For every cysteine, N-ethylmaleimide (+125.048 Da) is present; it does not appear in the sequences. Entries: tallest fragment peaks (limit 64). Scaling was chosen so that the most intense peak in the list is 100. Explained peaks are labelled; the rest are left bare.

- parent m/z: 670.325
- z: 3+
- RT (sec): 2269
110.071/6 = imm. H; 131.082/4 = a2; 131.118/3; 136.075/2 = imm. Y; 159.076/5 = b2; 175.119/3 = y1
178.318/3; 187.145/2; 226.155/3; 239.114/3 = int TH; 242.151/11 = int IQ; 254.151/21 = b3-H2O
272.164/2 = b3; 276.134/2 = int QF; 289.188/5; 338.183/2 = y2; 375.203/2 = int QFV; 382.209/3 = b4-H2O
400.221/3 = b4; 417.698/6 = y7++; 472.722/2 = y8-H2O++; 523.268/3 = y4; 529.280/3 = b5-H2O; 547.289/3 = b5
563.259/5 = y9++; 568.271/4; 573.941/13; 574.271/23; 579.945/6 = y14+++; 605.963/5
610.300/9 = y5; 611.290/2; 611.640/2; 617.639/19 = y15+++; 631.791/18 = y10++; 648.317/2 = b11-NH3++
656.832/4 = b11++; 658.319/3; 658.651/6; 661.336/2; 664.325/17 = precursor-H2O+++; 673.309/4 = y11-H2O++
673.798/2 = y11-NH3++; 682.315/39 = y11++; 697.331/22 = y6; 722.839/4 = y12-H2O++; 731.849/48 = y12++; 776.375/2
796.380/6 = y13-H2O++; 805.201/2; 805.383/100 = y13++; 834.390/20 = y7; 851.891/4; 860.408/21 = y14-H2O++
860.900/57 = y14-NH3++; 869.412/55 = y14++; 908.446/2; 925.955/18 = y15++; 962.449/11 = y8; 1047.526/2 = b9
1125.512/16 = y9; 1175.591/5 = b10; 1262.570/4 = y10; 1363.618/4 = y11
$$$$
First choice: GTIQFVTHYQHSSGQYR 0.99
Backbone bonds with an ion: 14 of 16
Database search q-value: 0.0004
Measured neutral mass: 2007.953 Da

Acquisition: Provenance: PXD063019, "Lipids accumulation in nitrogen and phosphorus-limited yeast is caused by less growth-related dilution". The study's record names Yarrowia lipolytica and Rhodotorula toruloides. Experimental condition: strain: IFO0880; material: cells; method: label-free data-dependent acquisition, Orbitrap Fusion Lumos. Proteins were subjected to digestion with trypsin. Fragmentation | HCD.